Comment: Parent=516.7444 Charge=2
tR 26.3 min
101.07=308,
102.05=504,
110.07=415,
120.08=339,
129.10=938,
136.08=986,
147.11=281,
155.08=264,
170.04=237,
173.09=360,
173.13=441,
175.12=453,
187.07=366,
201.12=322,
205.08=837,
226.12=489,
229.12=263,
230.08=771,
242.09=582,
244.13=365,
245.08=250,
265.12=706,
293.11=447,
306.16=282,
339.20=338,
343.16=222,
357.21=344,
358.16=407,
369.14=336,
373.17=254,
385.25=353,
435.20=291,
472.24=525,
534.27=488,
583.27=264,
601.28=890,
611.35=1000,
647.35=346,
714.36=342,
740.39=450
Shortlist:
1) DKLDEINDA, probability 99%
Formula: C42H69N11O19; Explained intensity: 33%; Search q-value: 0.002; Source protein: Myosin-2 essential light chain-like (LOC116306524, A0A6P8J4P7); Residues whose order the peaks leave open: D1-K2, D8-A9
Fragment annotation: E immonium 102.05; y_2-H2O 187.07; y_2 205.08; b_2-H2O 226.12; b_2 244.13; b_3-H2O 339.20; internal-IND 343.16; b_3 357.21; internal-LDE 358.16; b_4 472.24; b_5-H2O 583.27; b_5 601.28; b_6 714.36

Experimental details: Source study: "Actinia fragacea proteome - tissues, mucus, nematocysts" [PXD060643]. Sample organism: Actinia fragacea. Digestion was done with trypsin. Setup: Q Exactive HF, HCD.